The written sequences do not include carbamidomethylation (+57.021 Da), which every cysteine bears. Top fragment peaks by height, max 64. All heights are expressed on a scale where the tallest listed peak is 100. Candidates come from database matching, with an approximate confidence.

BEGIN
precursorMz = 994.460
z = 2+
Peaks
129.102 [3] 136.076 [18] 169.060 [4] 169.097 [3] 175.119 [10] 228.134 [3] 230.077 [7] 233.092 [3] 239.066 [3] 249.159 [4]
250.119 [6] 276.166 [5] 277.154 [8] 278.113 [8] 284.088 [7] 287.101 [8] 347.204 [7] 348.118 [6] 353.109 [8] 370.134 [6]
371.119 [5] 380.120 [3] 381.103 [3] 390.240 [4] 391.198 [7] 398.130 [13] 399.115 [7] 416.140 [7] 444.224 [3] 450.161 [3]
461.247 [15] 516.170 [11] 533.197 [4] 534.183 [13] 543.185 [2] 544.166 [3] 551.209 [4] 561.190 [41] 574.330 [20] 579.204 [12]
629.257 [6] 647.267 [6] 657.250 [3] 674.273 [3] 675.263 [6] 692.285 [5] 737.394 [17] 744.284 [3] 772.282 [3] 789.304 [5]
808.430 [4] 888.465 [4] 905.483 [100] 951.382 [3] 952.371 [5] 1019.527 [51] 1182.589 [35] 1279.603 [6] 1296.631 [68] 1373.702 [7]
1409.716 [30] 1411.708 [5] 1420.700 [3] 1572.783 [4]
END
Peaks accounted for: y1+ at 175.119, y2+ at 276.166, y3+ at 347.204, y4+ at 461.247, y5+ at 574.330, y6+ at 737.394, y7+ at 808.430, y8+ at 905.483, y9+ at 1019.527, y10+ at 1182.589, y11+ at 1296.631, y12+ at 1409.716, y13+ at 1572.783, b4+ at 416.140, b5+ at 579.204, b6+ at 692.285, y4-NH3+ at 444.224, y8-NH3+ at 888.465, y11-NH3+ at 1279.603, b2-H2O+ at 169.060, b3-H2O+ at 284.088, b4-H2O+ at 398.130, b4-NH3+ at 399.115, b5-H2O+ at 561.190, b6-H2O+ at 674.273, b6-NH3+ at 675.263, b7-NH3+ at 789.304, b8-H2O+ at 951.382, b8-NH3+ at 952.371, a5+ at 551.209, int PA at 169.097, int LN at 228.134, int DN at 230.077, int YL-CO at 249.159, int NY-CO at 250.119, int YL at 277.154, int NY at 278.113, int NYL at 391.198, int GDNY at 450.161, Imm-Y at 136.076
Best match: EGDNYLNYNPAYLNATR
Estimated probability: 99%
Modified residues: none; Elemental formula: C87H126N24O30; Calculated monoisotopic mass: 1986.9072 Da; Backbone bonds with an ion: 13 of 16; Source protein: Small ribosomal subunit protein uS9 (rpsI, Q31L34); Protein positions: 38-54; Organism: Synechococcus elongatus; Residues the ladder does not order: E1-N4

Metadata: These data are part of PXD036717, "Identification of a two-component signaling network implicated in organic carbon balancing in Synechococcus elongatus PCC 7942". The sample under study is from Synechococcus elongatus PCC 7942 = FACHB-805. Proteolysis: trypsin. Data were collected on Q Exactive. Note that fragments of known charge are reported as if singly charged.